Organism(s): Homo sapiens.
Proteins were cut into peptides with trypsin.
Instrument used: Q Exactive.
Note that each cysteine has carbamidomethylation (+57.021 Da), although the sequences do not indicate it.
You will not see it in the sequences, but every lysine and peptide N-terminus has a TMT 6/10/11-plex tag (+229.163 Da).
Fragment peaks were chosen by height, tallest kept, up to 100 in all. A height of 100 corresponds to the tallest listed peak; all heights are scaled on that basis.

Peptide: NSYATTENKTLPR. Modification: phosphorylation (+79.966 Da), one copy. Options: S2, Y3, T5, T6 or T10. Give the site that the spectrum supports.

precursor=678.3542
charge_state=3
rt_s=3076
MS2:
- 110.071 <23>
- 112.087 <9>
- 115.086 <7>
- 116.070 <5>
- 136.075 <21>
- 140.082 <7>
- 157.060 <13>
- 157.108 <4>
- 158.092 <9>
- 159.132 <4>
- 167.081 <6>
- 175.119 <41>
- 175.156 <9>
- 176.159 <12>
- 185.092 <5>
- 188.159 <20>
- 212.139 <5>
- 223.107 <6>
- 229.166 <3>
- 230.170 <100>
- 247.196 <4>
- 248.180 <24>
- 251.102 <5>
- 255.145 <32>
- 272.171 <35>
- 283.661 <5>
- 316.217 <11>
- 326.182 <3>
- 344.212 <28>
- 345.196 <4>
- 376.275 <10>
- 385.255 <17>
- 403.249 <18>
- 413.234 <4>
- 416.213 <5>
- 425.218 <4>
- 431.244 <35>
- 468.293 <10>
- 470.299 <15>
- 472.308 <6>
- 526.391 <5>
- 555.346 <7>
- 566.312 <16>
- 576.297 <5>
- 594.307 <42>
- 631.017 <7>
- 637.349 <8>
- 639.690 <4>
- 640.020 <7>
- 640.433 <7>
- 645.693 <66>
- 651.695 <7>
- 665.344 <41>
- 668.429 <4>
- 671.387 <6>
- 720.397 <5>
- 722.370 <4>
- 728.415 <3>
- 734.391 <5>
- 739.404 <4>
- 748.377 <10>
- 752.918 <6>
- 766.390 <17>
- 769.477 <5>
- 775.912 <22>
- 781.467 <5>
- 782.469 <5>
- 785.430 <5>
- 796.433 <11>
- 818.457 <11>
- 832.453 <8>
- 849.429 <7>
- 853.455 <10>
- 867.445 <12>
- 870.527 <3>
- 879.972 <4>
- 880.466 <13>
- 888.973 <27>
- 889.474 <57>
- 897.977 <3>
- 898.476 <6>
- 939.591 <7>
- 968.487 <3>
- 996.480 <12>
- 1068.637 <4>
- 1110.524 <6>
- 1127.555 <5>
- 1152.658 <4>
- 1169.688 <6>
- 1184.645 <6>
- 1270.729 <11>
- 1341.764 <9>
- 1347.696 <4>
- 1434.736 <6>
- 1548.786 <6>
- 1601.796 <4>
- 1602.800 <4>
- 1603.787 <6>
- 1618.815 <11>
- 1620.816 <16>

Fits T10, not T6: b6 at 867.445, b7 at 996.480 and b8 at 1110.524. The signal assigned to b5 at 766.390, b6 at 867.445 and b7 at 996.480 is compatible with T10 and not with T5. The site that agrees with b3 at 594.307, b4 at 665.344 and b5 at 766.390 is T10 and not Y3. It is on T10, making the peptide NSYATTENKT(+79.97)LPR.

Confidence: 99%
Labelled peaks: {"175.119": "y1", "272.171": "y2", "385.255": "y3", "1602.800": "y11", "344.212": "b1", "431.244": "b2", "594.307": "b3", "665.344": "b4", "766.390": "b5", "867.445": "b6", "996.480": "b7", "1110.524": "b8", "734.391": "b9²⁺", "157.108": "y1-H2O", "158.092": "y1-NH3", "255.145": "y2-NH3", "468.293": "y4-H3PO4", "939.591": "y6-H3PO4", "470.299": "y6-H3PO4²⁺", "1068.637": "y7-H3PO4", "1169.688": "y8-H3PO4", "1270.729": "y9-H3PO4", "1341.764": "y10-H3PO4", "671.387": "y10-H3PO4²⁺", "752.918": "y11-H3PO4²⁺", "796.433": "y12-H3PO4²⁺", "413.234": "b2-H2O", "576.297": "b3-H2O", "748.377": "b5-H2O", "849.429": "b6-H2O", "775.912": "b10-H3PO4²⁺", "832.453": "b11-H3PO4²⁺", "316.217": "a1", "403.249": "a2", "566.312": "a3", "637.349": "a4", "968.487": "a7", "645.693": "prec-H3PO4³⁺", "223.107": "int SY-CO", "251.102": "int SY", "472.308": "int NK", "112.087": "immonium R-NH3", "136.075": "immonium Y", "230.170": "cleaved tag"}